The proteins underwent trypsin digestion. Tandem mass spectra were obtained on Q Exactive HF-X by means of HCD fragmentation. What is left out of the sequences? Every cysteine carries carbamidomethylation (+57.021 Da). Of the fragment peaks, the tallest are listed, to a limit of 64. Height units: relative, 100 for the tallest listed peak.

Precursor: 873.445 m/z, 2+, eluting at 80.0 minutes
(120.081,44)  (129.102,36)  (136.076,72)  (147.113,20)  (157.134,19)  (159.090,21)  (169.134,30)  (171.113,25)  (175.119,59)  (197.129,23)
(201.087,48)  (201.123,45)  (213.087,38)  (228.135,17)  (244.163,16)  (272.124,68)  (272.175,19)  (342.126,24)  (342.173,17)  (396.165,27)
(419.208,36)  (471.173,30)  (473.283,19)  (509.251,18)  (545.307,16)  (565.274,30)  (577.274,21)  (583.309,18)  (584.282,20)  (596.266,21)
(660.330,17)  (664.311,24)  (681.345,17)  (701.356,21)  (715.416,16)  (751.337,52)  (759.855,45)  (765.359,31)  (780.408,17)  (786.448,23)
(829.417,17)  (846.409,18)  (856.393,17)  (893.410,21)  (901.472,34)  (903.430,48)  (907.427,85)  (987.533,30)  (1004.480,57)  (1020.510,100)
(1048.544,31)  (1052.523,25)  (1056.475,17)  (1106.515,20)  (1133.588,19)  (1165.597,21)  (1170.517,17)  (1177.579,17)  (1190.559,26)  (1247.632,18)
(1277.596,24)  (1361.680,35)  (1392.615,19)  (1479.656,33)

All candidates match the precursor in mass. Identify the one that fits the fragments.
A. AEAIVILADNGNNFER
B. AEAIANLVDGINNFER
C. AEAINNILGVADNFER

Candidate C. Match counts for b and y ions: 6 for A, 6 for B and 11 for C.

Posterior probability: 99%
Ion assignments: y1 175.119 | y4 565.274 | y6 751.337 | y8 907.427 | y9 1020.510 | y10 1133.588 | y11 1247.632 | y12 1361.680 | y12²⁺ 681.345 | b2 201.087 | b3 272.124 | y15-NH3²⁺ 829.417 | b6-NH3 596.266 | internal GVA 228.135 | imm. F 120.081